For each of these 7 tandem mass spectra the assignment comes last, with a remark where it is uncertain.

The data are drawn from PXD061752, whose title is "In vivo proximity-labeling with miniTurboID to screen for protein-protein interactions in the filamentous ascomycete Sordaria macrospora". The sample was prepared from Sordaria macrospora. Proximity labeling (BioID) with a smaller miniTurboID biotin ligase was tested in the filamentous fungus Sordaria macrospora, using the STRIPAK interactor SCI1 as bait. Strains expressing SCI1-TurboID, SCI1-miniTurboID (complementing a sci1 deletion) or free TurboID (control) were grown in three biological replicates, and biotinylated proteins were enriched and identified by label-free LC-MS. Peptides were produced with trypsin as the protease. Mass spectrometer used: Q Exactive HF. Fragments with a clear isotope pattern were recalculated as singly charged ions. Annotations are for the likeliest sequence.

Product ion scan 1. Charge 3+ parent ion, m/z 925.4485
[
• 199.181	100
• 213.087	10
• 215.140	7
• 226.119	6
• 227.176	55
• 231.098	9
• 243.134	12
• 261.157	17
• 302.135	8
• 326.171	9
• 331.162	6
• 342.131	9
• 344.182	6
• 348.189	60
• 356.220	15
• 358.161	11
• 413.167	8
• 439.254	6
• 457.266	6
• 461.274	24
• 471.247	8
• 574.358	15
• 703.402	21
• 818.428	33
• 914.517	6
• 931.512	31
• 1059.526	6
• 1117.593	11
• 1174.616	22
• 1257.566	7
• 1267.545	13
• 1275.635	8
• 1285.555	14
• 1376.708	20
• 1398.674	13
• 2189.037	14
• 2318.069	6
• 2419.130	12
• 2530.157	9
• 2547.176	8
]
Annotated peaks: 199.18 -> a2+ | 213.09 -> int. ET-H2O | 215.14 -> int. TI | 227.18 -> b2+ | 231.10 -> int. ET | 243.13 -> int. LE | 261.16 -> y2+ | 302.14 -> int. TEA | 326.17 -> int. LET-H2O | 331.16 -> y3-NH3+ | 344.18 -> int. LET | 348.19 -> y3+ | 356.22 -> b3+ | 358.16 -> int. LDE | 439.25 -> b4-H2O+ | 457.27 -> b4+ | 461.27 -> y4+ | 471.25 -> int. LDEL | 574.36 -> y5+ | 703.40 -> y6+ | 818.43 -> y7+ | 931.51 -> y8+ | 1117.59 -> y9+ | 1174.62 -> y10+ | 1257.57 -> a11+ | 1267.55 -> b11-H2O+ | 1285.56 -> b11+ | 1376.71 -> y12+ | 2189.04 -> y19+ | 2318.07 -> y20+ | 2419.13 -> y21+ | 2530.16 -> y22-H2O+
Hits: {"LLETEAFEDNTITTGWLDELISNK plus a sodium ion in place of a proton (+21.982 Da), site not determined": "strong"}
Protein match: Biotin carboxylase (SMACR_09567, A0A8S8ZG96)

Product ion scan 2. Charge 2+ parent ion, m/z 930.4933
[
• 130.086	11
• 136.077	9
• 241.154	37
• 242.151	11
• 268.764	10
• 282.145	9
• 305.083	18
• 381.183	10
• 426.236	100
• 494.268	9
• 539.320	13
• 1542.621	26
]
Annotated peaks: 130.09 -> y1-NH3+ | 241.15 -> b2+ | 242.15 -> int. LQ | 381.18 -> y3+ | 426.24 -> b4+ | 494.27 -> y4+ | 539.32 -> b5+
Hits: {"(+27.99)-VLQGLEIELQSQLSM(+15.99)K": "weak"}

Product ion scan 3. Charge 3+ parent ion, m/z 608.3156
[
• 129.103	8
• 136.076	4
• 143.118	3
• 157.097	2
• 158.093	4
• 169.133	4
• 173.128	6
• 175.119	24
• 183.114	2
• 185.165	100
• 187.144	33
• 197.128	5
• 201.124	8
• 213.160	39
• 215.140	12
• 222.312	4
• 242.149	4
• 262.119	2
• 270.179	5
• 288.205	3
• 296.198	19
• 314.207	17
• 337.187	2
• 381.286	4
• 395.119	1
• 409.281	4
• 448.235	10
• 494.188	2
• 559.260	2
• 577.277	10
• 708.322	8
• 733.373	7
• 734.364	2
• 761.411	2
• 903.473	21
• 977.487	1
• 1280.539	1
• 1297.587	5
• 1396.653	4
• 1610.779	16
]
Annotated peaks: 129.10 -> int. VG-CO | 157.10 -> int. VG | 158.09 -> y1-NH3+ | 173.13 -> int. VT-CO | 175.12 -> y1+ | 183.11 -> int. VT-H2O | 185.17 -> a2+ | 187.14 -> int. TI-CO | 197.13 -> int. TI-H2O | 201.12 -> int. VT | 213.16 -> b2+ | 215.14 -> int. TI | 288.21 -> y2+ | 296.20 -> b3-H2O+ | 314.21 -> b3+ | 395.12 -> int. GAE(+21.98)D | 409.28 -> b4-H2O+ | 448.24 -> y3+ | 577.28 -> y4+ | 733.37 -> y6+ | 903.47 -> y8+ | 977.49 -> b10+ | 1297.59 -> y12+ | 1396.65 -> y13+ | 1610.78 -> y15+
Hits: {"IVTIVGAEDGLGVEC(+57.02)LR and a sodium ion in place of a proton (+21.982 Da), position not fixed by the fragments": "strong"}
Protein match: Biotin carboxylase (SMACR_09567, A0A8S8ZG96)

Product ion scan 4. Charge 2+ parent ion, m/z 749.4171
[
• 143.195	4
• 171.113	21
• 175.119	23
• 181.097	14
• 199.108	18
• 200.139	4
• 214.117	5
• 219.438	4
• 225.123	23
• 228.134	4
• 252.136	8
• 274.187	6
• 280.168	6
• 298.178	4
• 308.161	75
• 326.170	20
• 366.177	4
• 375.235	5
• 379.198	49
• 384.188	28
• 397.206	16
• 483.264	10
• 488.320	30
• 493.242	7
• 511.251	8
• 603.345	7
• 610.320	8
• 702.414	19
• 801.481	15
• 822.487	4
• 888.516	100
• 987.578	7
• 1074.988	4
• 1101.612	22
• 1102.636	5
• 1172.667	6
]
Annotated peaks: 171.11 -> int. PT-CO | 175.12 -> y1+ | 181.10 -> int. PT-H2O | 199.11 -> int. PT | 214.12 -> int. NV | 225.12 -> b2+ | 274.19 -> y2+ | 298.18 -> a3+ | 308.16 -> b3-H2O+ | 326.17 -> b3+ | 375.24 -> y3+ | 379.20 -> b4-H2O+ | 384.19 -> int. PTAN | 397.21 -> b4+ | 488.32 -> y4+ | 493.24 -> b5-H2O+ | 511.25 -> b5+ | 603.35 -> y5+ | 610.32 -> b6+ | 702.41 -> y6+ | 801.48 -> y7+ | 888.52 -> y8+ | 987.58 -> y9+ | 1101.61 -> y10+ | 1172.67 -> y11+
Hits: {"(+27.99)-VPTANVSVVDLTVR": "strong"}
Calculated monoisotopic mass: 1496.8199 Da; Bond coverage: 12 of 13; Protein match: Glyceraldehyde-3-phosphate dehydrogenase (GPD, Q8WZN0)

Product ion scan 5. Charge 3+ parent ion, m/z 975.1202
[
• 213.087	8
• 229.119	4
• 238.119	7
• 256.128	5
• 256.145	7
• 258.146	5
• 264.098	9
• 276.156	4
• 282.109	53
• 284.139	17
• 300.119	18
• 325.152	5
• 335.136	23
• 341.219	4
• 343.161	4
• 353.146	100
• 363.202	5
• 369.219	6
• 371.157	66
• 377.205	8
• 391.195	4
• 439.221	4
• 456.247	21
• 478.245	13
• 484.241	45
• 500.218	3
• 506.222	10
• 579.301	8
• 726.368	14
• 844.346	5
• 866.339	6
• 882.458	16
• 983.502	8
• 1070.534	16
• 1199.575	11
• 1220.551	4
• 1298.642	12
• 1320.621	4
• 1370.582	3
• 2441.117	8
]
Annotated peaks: 213.09 -> b2+ | 229.12 -> int. VE | 238.12 -> int. PSA-H2O | 256.13 -> int. PSA | 256.15 -> int. PW-CO | 258.15 -> y2-H2O+ | 276.16 -> y2+ | 282.11 -> b3-H2O+ | 284.14 -> int. PW | 300.12 -> b3+ | 343.16 -> a4+ | 353.15 -> b4-H2O+ | 371.16 -> b4+ | 377.21 -> y3+ | 456.25 -> a5+ | 478.25 -> y4+ | 484.24 -> b5+ | 579.30 -> y5+ | 726.37 -> y6+ | 882.46 -> y8+ | 983.50 -> y9+ | 1070.53 -> y10+ | 1199.58 -> y11+ | 1220.55 -> y22++ | 1298.64 -> y12+
Hits: {"DPSAIPWSETGADYIVESTGVFTTTEK, carrying a sodium ion in place of a proton (+21.982 Da) at an undetermined site": "strong"}
Protein match: Glyceraldehyde-3-phosphate dehydrogenase (GPD, Q8WZN0)

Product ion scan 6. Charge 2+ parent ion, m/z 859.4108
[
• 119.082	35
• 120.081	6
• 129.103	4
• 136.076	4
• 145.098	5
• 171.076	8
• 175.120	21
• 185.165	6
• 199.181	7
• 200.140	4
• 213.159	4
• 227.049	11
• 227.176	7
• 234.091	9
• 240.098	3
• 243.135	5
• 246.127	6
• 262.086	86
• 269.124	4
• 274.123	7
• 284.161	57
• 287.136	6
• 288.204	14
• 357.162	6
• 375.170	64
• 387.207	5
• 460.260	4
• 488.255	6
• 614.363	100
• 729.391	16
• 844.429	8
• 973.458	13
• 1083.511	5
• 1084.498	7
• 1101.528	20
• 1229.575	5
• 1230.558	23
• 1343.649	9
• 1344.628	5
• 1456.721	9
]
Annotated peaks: 175.12 -> y1+ | 199.18 -> int. LL-CO | 227.18 -> int. LL | 234.09 -> a2+ | 243.14 -> int. LE | 246.13 -> int. C(+57.02)L-CO | 262.09 -> b2+ | 274.12 -> int. C(+57.02)L | 288.20 -> y2+ | 357.16 -> b3-H2O+ | 375.17 -> b3+ | 387.21 -> int. C(+57.02)LL | 460.26 -> a4+ | 488.26 -> b4+ | 614.36 -> y5+ | 729.39 -> y6+ | 973.46 -> y8+ | 1083.51 -> y9-H2O+ | 1084.50 -> y9-NH3+ | 1101.53 -> y9+ | 1230.56 -> y10+ | 1343.65 -> y11+ | 1456.72 -> y12+
Hits: {"TC(+57.02)LLEQEN(+0.98)DPTQLR": "very strong"}
Calculated monoisotopic mass: 1716.7989 Da; Bond coverage: 9 of 13; Protein match: Biotin carboxylase (SMACR_09567, A0A8S8ZG96)

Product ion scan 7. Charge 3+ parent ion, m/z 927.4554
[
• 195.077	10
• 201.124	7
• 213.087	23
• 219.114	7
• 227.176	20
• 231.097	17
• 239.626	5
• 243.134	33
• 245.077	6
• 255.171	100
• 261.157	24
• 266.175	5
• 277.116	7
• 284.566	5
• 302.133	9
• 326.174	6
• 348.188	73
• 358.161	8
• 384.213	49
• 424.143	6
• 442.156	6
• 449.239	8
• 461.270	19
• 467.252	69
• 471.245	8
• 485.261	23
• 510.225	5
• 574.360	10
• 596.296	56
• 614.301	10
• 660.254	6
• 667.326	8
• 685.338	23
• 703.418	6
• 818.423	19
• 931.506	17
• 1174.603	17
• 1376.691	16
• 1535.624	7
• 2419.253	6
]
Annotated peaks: 201.12 -> int. IS | 213.09 -> int. ET-H2O | 219.11 -> int. AF | 227.18 -> a2+ | 231.10 -> int. ET | 243.13 -> int. LE | 245.08 -> int. ED | 255.17 -> b2+ | 261.16 -> y2+ | 277.12 -> int. FE | 302.13 -> int. TEA | 348.19 -> y3+ | 358.16 -> int. LDE | 384.21 -> b3+ | 461.27 -> y4+ | 467.25 -> b4-H2O+ | 471.25 -> int. LDEL | 485.26 -> b4+ | 574.36 -> y5+ | 596.30 -> b5-H2O+ | 614.30 -> b5+ | 667.33 -> b6-H2O+ | 685.34 -> b6+ | 818.42 -> y7+ | 931.51 -> y8+ | 1174.60 -> y10+ | 1376.69 -> y12+
Hits: {"(+27.99)-LLETEAFEDNTITTGWLDELISNK": "strong"}
Calculated monoisotopic mass: 2779.3440 Da; Bond coverage: 13 of 23; Protein match: Biotin carboxylase (SMACR_09567, A0A8S8ZG96)